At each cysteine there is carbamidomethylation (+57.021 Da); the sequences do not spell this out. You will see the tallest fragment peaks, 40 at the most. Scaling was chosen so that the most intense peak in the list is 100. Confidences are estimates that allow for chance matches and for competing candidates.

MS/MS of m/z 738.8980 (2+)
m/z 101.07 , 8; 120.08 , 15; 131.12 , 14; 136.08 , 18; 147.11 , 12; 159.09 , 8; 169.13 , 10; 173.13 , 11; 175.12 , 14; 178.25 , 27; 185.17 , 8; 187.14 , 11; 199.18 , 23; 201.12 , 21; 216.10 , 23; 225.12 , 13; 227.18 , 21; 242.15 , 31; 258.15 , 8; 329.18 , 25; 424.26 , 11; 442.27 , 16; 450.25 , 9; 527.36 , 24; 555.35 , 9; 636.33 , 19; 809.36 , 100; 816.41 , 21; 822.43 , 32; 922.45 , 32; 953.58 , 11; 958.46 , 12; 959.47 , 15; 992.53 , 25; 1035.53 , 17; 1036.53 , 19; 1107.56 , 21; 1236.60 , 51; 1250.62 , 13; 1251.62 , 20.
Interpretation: LLSQLLPYMENR
Assignment confidence: 0.90
Chemical formula: C66H109N17O19S
Mass error: +0.5 ppm
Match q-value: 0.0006
From protein: Dehydrogenase/reductase SDR family member 2, mitochondrial (DHRS2, Q13268)
Species: Homo sapiens
Neutral mass: 1475.781 Da
Residues the ladder does not order: S3-Q4, P7-N11
Fragment assignments: 809.36 is y6, 922.45 is y7, 329.18 is int LSQ, 527.36 is a5, 199.18 is a2, 227.18 is b2, 1251.62 is y10+i, 1036.53 is y8+i, 136.08 is immonium Y, 1035.53 is y8, 442.27 is b4, 175.12 is y1, 1250.62 is y10, 424.26 is b4-H2O, 555.35 is b5, 101.07 is immonium Q

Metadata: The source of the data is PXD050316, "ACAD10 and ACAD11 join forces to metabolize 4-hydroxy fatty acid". The sample originates from Homo sapiens. The sample: material: cell lysate affinity pull-down; extract: anti-HA pull-down. Digestion protease: trypsin. The fragmentation method was HCD, and the measurements were made on Orbitrap Fusion Lumos.